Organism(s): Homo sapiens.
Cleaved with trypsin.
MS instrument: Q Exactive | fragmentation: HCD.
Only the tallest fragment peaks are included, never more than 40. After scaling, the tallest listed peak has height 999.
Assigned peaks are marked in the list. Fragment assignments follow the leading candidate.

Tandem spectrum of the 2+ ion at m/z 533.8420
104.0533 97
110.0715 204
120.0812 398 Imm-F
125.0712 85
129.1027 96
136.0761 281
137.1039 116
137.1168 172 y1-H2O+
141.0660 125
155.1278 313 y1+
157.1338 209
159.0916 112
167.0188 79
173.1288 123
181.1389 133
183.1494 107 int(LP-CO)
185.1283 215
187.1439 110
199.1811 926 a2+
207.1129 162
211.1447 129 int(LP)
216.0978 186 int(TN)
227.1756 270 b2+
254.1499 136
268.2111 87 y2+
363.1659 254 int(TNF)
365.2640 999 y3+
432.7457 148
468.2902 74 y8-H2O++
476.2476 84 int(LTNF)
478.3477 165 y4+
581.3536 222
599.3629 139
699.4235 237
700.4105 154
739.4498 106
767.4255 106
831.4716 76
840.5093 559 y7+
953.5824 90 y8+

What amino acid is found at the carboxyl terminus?
K, that is, lysine.

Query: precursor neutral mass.
1065.669 Da = 2 × (m/z − 1.00728).

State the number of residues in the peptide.
Length: 9 residues.

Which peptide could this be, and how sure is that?
LLTNFLPLK[+8.0142]
ID confidence: high